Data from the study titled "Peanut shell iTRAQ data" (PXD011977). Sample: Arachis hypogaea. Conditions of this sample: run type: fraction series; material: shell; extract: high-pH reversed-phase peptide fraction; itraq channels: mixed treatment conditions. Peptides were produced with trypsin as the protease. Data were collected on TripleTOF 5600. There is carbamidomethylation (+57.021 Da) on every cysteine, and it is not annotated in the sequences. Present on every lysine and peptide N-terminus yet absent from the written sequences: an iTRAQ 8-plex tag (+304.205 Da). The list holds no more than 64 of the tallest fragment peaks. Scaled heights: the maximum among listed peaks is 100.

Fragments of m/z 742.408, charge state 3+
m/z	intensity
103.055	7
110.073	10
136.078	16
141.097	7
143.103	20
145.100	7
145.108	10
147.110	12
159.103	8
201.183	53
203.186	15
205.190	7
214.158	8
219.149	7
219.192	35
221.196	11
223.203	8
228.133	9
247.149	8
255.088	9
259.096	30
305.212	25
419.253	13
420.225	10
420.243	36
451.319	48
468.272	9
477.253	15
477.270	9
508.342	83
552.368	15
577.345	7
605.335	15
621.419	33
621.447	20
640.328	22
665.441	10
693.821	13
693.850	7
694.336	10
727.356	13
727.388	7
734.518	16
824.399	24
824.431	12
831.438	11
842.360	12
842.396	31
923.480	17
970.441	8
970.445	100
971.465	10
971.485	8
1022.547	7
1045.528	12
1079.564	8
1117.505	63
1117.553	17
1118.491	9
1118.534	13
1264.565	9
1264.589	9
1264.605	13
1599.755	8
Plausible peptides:
  N[Deamidated]GYSDQFFVQLLGK: 98%
Formula: C89[13C]14H157N23[15N]2O29 | Calculated monoisotopic mass: 2224.1989 Da | Explained intensity: 37% | Bond coverage: 12 of 13 | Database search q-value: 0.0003 | Precursor neutral mass: 2224.202 Da
Identified fragments:
- 451.319: y1
- 508.342: y2
- 621.419: y3
- 734.518: y4
- 420.243: b1
- 477.253: b2
- 640.328: b3
- 727.356: b4
- 842.396: b5
- 970.441: b6
- 1117.505: b7
- 1264.589: b8
- 136.078: imm. Y
- 305.212: cleaved tag